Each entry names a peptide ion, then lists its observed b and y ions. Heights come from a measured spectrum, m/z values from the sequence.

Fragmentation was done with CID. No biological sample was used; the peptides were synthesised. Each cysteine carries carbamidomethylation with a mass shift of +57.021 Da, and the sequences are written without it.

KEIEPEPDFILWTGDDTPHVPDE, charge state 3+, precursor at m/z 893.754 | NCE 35
258.145;2[b2]  263.087;4[y2]  360.140;115[y3]  371.229;36[b3]  455.201;3[y8++]
459.209;23[y4]  469.727;7[b8++]  500.271;145[b4]  541.225;6[y10++]  543.261;11[b9++]
591.749;58[y11++]  596.267;55[y5]  597.324;16[b5]  599.803;94[b10++]  656.345;231[b11++]
684.789;245[y12++]  693.320;474[y6]  726.367;112[b6]  741.331;138[y13++]  749.385;586[b12++]
794.368;353[y7]  797.873;16[y14++]  799.909;999[b13++]  823.420;36[b7]  828.419;201[b14++]
871.407;37[y15++]  909.395;85[y8]  938.447;33[b8]  943.446;527[b16++]  977.447;35[y17++]
993.970;715[b17++]  1024.422;156[y9]  1041.968;5[y18++]  1042.497;19[b18++]  1081.443;838[y10]
1085.515;85[b9]  1090.495;66[y19++]  1111.026;64[b19++]  1155.016;48[y20++]  1160.560;366[b20++]
1182.491;451[y11]  1198.599;187[b10]  1209.087;2[b21++]  1276.079;16[y22++]  1311.683;269[b11]
1368.570;175[y12]  1481.654;37[y13]  1497.762;61[b12]  1594.738;6[y14]  1598.810;3[b13]
1770.859;1[b15]  1856.834;1[y16]  1885.885;1[b16]

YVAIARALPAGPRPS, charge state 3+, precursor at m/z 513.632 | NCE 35
180.106;1[y3++]  203.103;13[y2]  228.632;8[y4++]  257.143;6[y5++]  263.139;147[b2]
334.176;42[b3]  337.703;8[b6++]  341.188;444[y7++]  359.204;15[y3]  373.221;61[b7++]
397.730;29[y8++]  429.763;260[b8++]  433.248;11[y9++]  447.260;57[b4]  456.257;93[y4]
478.290;96[b9++]  513.278;1[y5]  513.808;1[b10++]  518.297;1[b5]  542.319;99[b11++]
546.817;105[y11++]  584.315;50[y6]  590.846;2[b12++]  603.359;131[y12++]  638.878;999[y13++]
668.896;32[b13++]  674.398;24[b6]  681.368;468[y7]  688.412;42[y14++]  717.422;31[b14++]
745.436;94[b7]  858.520;172[b8]  865.489;3[y9]  955.572;1[b9]  1026.609;3[b10]
1083.631;2[b11]

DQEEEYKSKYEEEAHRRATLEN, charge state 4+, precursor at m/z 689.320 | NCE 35
244.093;119[b2]  262.103;2[y2]  287.163;1[y7+++]  352.190;13[y6++]  356.528;34[y9+++]
373.135;52[b3]  375.187;4[y3]  399.543;6[y10+++]  430.241;9[y7++]  461.693;1[b7++]
476.235;4[y4]  477.209;5[b11+++]  485.571;19[y12+++]  502.178;32[b4]  505.209;11[b8++]
520.223;4[b12+++]  534.289;149[y9++]  539.925;57[y13+++]  547.272;3[y5]  563.237;4[b13+++]
569.257;23[b9++]  582.624;32[y14+++]  598.810;151[y10++]  611.634;137[y15+++]  631.221;45[b5]
632.603;44[b15+++]  650.788;41[b10++]  654.333;154[y16+++]  663.331;152[y11++]  703.373;114[y6]
708.687;288[y17+++]  715.310;26[b11++]  727.853;153[y12++]  736.670;16[b17+++]  751.701;215[y18+++]
760.349;9[b18+++]  779.831;29[b12++]  809.384;648[y13++]  831.726;999[b20+++]  844.352;55[b13++]
859.474;15[y7]  873.432;59[y14++]  874.740;311[b21+++]  880.416;7[y21+++]  916.948;230[y15++]
922.379;13[b7]  948.400;8[b15++]  980.995;40[y16++]  996.533;3[y8]  1009.411;24[b8]
1026.451;2[b16++]  1062.527;37[y17++]  1104.501;1[b17++]  1127.048;9[y18++]  1137.506;21[b9]
1190.544;1[b19++]  1196.613;3[y10]  1300.569;1[b10]

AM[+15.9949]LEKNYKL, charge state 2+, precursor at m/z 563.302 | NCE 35
219.080;269[b2]  260.197;153[y2]  269.155;6[y4++]  295.154;1[b5++]  332.164;185[b3]
333.203;25[y5++]  352.176;3[b6++]  423.260;65[y3]  454.266;121[y7++]  461.206;196[b4]
497.755;783[b8++]  527.784;181[y8++]  537.303;108[y4]  589.301;36[b5]  665.398;259[y5]
703.344;140[b6]  794.441;268[y6]  866.408;999[b7]  907.525;603[y7]  994.503;52[b8]
1054.560;3[y8]

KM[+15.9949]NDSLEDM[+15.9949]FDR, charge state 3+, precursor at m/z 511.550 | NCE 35
175.119;176[y1]  195.594;1[b3++]  219.111;7[y3++]  253.107;20[b4++]  276.138;46[b2]
290.146;191[y2]  292.628;112[y4++]  296.623;140[b5++]  350.142;551[y5++]  353.165;177[b6++]
390.181;56[b3]  414.663;655[y6++]  417.687;585[b7++]  437.214;686[y3]  471.205;140[y7++]
475.200;391[b8++]  505.208;289[b4]  548.718;519[b9++]  572.235;30[y9++]  584.250;319[y4]
592.240;569[b5]  622.252;207[b10++]  629.256;50[y10++]  679.766;328[b11++]  699.277;999[y5]
702.774;49[y11++]  705.324;709[b6]  828.319;557[y6]  834.366;343[b7]  941.403;31[y7]
949.393;59[b8]  1028.435;5[y8]  1096.429;3[b9]

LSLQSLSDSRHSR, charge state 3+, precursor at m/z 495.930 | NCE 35
175.119;5[y1]  201.123;90[b2]  262.151;5[y2]  278.159;2[y4++]  314.207;9[b3]
321.675;346[y5++]  379.189;27[y6++]  399.210;7[y3]  422.705;75[y7++]  442.266;49[b4]
479.247;86[y8++]  522.763;629[y9++]  529.298;16[b5]  544.291;2[b10++]  586.792;541[y10++]
642.343;40[y5]  642.382;40[b6]  643.334;999[y11++]  656.336;2[b12++]  686.850;630[y12++]
729.414;6[b7]  757.370;1[y6]  844.402;44[y7]  844.441;44[b8]

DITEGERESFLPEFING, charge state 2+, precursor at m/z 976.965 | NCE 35
303.166;3[y3]  330.166;1[b3]  450.235;18[y4]  459.209;25[b4]  465.712;2[b8++]
509.228;1[b9++]  516.230;1[b5]  579.277;4[y5]  582.762;3[b10++]  639.304;3[b11++]
645.273;4[b6]  676.330;659[y6]  687.830;3[b12++]  719.354;2[y12++]  752.352;16[b13++]
789.414;220[y7]  801.374;15[b7]  812.386;20[y14++]  825.886;118[b14++]  862.910;14[y15++]
882.428;178[b15++]  919.452;14[y16++]  930.416;38[b8]  936.483;29[y8]  939.449;51[b16++]
1017.448;37[b9]  1023.515;10[y9]  1152.557;8[y10]  1164.517;256[b10]  1277.601;999[b11]
1308.658;9[y11]  1374.654;6[b12]  1437.701;3[y12]  1494.722;6[y13]  1503.696;36[b13]
1623.765;1[y14]  1650.765;22[b14]  1724.813;1[y15]  1763.849;12[b15]

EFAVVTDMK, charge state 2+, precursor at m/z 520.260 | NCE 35
147.113;1[y1]  247.618;1[y4++]  277.118;20[b2]  278.153;24[y2]  297.152;1[y5++]
346.686;4[y6++]  348.155;14[b3]  382.205;13[y7++]  393.180;37[y3]  447.224;31[b4]
455.739;1[y8++]  494.228;329[y4]  546.292;12[b5]  593.296;999[y5]  647.340;5[b6]
692.365;74[y6]  762.367;15[b7]  763.402;82[y7]  893.407;3[b8]  910.470;1[y8]

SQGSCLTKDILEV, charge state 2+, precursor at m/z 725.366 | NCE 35
216.098;13[b2]  247.129;64[y2]  273.119;7[b3]  360.151;88[b4]  360.213;88[y3]
409.237;8[y7++]  465.779;6[y8++]  473.297;18[y4]  489.221;74[b9++]  520.182;42[b5]
545.763;102[b10++]  545.794;102[y9++]  588.324;139[y5]  589.310;16[y10++]  602.306;336[b11++]
617.821;47[y11++]  633.266;106[b6]  666.827;999[b12++]  716.419;834[y6]  734.314;54[b7]
817.467;68[y7]  862.409;82[b8]  930.551;56[y8]  977.436;42[b9]  1090.520;382[b10]
1090.581;382[y9]  1177.613;19[y10]  1203.604;580[b11]  1234.635;57[y11]  1332.646;8[b12]

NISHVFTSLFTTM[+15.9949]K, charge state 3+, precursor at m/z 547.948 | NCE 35
226.616;1[b4++]  228.134;60[b2]  248.625;3[y4++]  276.150;5[b5++]  294.148;21[y2]
315.166;4[b3]  322.160;204[y5++]  349.685;18[b6++]  378.702;85[y6++]  395.196;146[y3]
400.208;51[b7++]  422.218;45[y7++]  443.725;42[b8++]  452.225;10[b4]  472.742;62[y8++]
496.244;449[y4]  500.267;314[b9++]  551.294;14[b5]  573.801;130[b10++]  595.810;8[y10++]
624.325;121[b11++]  643.312;999[y5]  664.339;12[y11++]  674.848;13[b12++]  707.855;611[y12++]
748.366;37[b13++]  756.396;90[y6]  764.397;19[y13++]  799.410;76[b7]  843.428;63[y7]
886.442;135[b8]  944.476;19[y8]  999.526;103[b9]  1091.544;3[y9]  1146.594;4[b10]
1190.613;1[y10]  1247.642;1[b11]  1348.690;1[b12]

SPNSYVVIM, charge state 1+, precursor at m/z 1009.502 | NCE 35
299.135;23[b3]  362.211;6[y3]  386.167;17[b4]  461.279;2[y4]  549.230;100[b5]
624.343;12[y5]  648.299;387[b6]  711.375;63[y6]  747.367;869[b7]  825.417;66[y7]
860.451;999[b8]  922.470;3[y8]

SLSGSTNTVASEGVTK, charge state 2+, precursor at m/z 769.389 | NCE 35
248.160;70[y2]  288.155;27[b3]  345.177;17[b4]  347.229;35[y3]  404.250;143[y4]
432.209;35[b5]  446.243;41[y9++]  533.257;174[b6]  533.293;174[y5]  553.788;31[y11++]
620.325;567[y6]  625.815;49[y13++]  647.299;97[b7]  669.331;886[y14++]  691.362;999[y7]
748.347;97[b8]  790.430;308[y8]  847.416;127[b9]  891.478;306[y9]  918.453;120[b10]
1005.485;317[b11]  1005.521;317[y10]  1106.569;280[y11]  1134.527;59[b12]  1191.549;28[b13]
1193.601;123[y12]  1250.622;174[y13]  1290.617;99[b14]  1337.654;165[y14]  1391.665;43[b15]
1450.738;3[y15]